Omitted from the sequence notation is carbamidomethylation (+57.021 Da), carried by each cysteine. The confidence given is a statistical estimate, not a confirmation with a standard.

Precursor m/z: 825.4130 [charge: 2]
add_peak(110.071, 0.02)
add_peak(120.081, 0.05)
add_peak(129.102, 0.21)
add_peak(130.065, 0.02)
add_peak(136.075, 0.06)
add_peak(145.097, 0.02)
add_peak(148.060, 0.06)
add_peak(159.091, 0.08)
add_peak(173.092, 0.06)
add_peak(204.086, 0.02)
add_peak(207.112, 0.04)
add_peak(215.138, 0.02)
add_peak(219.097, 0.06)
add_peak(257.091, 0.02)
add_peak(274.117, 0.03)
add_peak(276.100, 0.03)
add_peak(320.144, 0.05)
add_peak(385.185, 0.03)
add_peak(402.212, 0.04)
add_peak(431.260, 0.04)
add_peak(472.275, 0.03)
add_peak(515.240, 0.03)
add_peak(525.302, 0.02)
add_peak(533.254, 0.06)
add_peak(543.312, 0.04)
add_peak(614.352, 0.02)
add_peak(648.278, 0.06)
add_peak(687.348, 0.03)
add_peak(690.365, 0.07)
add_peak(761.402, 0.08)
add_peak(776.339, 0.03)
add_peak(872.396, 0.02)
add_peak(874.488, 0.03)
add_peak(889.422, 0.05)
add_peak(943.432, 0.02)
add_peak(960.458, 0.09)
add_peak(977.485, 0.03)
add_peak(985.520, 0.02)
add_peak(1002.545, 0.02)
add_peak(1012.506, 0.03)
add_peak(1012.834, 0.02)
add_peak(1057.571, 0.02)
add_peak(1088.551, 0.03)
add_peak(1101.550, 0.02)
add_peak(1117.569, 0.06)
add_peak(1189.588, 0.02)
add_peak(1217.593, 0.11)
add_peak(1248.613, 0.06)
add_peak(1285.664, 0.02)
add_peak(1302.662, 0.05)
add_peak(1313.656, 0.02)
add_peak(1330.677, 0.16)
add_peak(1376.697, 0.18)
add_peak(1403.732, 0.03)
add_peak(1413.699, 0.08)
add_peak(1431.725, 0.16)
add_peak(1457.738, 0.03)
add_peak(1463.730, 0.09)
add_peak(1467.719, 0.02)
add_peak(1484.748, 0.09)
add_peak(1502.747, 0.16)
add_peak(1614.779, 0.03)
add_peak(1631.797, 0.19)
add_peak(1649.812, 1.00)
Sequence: WSKMDQLAKELTAE - 99%
Modified residues: none
Calculated mass: 1648.8131 Da
Precursor mass error: -1.0 ppm
Intensity explained: 69%
From protein: Chromogranin-A (CHGA, P10645)
Organism: Homo sapiens
Precursor neutral mass: 1648.811 Da
Fragment ions:
145.097 int. TA-CO
148.060 y1
159.091 Imm-W
173.092 int. TA
215.138 int. LT
219.097 y2
274.117 b2
320.144 y3
385.185 b3-NH3
402.212 b3
472.275 int. KELT
515.240 b4-H2O
533.254 b4
648.278 b5
690.365 y6
761.402 y7
776.339 b6
872.396 b7-NH3
874.488 y8
889.422 b7
943.432 b8-NH3
960.458 b8
985.520 y9-NH3
1002.545 y9
1088.551 b9
1117.569 y10
1217.593 b10
1248.613 y11
1313.656 b11-NH3
1330.677 b11
1376.697 y12
1403.732 a12
1431.725 b12
1463.730 y13
1484.748 b13-H2O
1649.812 parent

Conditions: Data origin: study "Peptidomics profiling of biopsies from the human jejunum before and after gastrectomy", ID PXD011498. Sample: Homo sapiens. Biopsies were homogenised in 6 M guanidine HCl, proteins were precipitated with 80% acetonitrile, and peptides were cleaned by HLB micro-elution SPE, then reduced and alkylated. Nano/normal-flow LC-MS/MS ran on a Q Exactive Plus with data-dependent acquisition; peptides were identified in Peaks. Recorded for this sample: material: jejunum biopsy tissue; extract: peptides, guanidine HCl homogenate, acetonitrile precipitation, HLB solid phase extraction, reduced and alkylated. The samples were not digested with a protease.